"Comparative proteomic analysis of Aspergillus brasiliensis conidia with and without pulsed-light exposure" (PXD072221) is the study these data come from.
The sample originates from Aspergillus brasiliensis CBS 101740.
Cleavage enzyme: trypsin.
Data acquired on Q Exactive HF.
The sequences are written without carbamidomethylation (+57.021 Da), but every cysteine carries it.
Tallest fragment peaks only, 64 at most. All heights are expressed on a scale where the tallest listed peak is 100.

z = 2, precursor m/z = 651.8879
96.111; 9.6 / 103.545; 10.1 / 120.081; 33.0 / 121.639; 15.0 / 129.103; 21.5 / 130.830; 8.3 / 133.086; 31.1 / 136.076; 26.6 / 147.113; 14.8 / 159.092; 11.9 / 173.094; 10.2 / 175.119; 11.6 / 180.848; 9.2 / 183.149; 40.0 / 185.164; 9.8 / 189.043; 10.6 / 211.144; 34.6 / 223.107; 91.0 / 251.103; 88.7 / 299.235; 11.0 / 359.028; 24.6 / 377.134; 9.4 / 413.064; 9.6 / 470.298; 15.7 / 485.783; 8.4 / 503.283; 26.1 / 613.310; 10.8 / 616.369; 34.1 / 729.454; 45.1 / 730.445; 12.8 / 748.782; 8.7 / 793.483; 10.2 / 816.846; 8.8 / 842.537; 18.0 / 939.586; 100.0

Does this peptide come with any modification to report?
No modification to report.

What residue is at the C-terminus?
Lysine, i.e. K.

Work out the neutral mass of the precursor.
1301.761 Da, i.e. (m/z − 1.00728) × 2.

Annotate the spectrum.
147.113 y1; 503.283 y5; 616.369 y6; 729.454 y7; 842.537 y8; 939.586 y9; 470.298 y9^2+; 251.103 b2; 129.103 y1-H2O; 223.107 a2; 183.149 int(LP-CO); 211.144 int(LP); 136.076 Y immonium

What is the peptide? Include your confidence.
SYLPIILGGLEK
Est. probability: 0.99

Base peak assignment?
The peak at m/z 939.586 is assigned to y9, which represents the last 9 residues (PIILGGLEK), charge 1+.